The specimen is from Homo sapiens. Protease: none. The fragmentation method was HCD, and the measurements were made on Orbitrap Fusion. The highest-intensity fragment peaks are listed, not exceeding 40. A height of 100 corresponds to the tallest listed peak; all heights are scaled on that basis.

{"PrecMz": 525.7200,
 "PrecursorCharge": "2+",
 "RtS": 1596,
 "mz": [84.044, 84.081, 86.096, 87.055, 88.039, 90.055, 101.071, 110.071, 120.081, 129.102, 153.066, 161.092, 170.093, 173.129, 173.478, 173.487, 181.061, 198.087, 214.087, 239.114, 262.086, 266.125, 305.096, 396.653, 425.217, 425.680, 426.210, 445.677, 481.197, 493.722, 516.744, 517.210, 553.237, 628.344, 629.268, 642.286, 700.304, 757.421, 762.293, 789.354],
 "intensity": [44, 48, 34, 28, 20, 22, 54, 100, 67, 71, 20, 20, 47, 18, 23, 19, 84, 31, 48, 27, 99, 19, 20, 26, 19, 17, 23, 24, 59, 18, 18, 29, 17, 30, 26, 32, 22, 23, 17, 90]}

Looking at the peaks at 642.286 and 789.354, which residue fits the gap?
The match is phenylalanine (F): gap 147.068, residue mass 147.068.

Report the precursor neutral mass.
A neutral mass of 1049.425 Da follows from (m/z − 1.00728) × 2.

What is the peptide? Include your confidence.
NM[Oxidation]FDTHQAA
Match confidence: high, 99%

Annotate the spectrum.
90.055 (y1); 161.092 (y2); 426.210 (y4); 642.286 (y6); 789.354 (y7); 262.086 (b2); 762.293 (b6); 445.677 (b7^2); 481.197 (b8^2); 198.087 (b2-CH4SO); 87.055 (a1); 493.722 (p-CH4SO^2); 517.210 (p-NH3^2); 239.114 (internal TH); 266.125 (internal HQ); 84.044 (imm. Q-NH3); 88.039 (imm. D); 101.071 (imm. Q); 110.071 (imm. H); 120.081 (imm. F)

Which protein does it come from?
Exosome complex component 10 (EXOSC10, Q01780), residues 385 to 393.

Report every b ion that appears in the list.
b2, b6, b7 and b8.

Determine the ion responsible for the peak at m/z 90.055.
The identity of the m/z 90.055 peak is y1: the last residue (A), charge 1+.